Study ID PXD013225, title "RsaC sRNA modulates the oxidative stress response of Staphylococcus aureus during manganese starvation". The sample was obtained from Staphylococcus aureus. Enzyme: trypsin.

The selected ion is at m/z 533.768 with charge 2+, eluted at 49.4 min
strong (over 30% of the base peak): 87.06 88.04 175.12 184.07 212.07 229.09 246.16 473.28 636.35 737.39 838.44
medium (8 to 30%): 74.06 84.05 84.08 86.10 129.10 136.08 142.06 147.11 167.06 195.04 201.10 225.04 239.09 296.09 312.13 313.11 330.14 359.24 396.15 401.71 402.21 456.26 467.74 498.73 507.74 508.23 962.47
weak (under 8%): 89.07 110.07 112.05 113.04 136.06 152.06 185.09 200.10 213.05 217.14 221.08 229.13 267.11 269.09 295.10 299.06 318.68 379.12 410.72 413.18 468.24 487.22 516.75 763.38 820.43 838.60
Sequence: NNTTYNLAR (prob. 0.99)
PTMs: none; Elemental formula: C44H71N15O16; Theoretical neutral mass: 1065.5203 Da; Explained intensity: 63%; Bond coverage: 7 of 8; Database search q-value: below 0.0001; Precursor neutral mass: 1065.521 Da
Fragment matches: 74.06 = immonium T | 86.10 = immonium L/I | 87.06 = a1 | 136.08 = immonium Y | 175.12 = y1 | 201.10 = a2 | 212.07 = b2-NH3 | 229.09 = b2 | 229.13 = y2-NH3 | 246.16 = y2 | 312.13 = b3-H2O | 313.11 = b3-NH3 | 318.68 = y5++ | 330.14 = b3 | 359.24 = y3 | 410.72 = y7-H2O++ | 413.18 = b4-H2O | 456.26 = y4-NH3 | 467.74 = y8-H2O++ | 468.24 = y8-NH3++ | 473.28 = y4 | 636.35 = y5 | 737.39 = y6 | 820.43 = y7-H2O | 838.44 = y7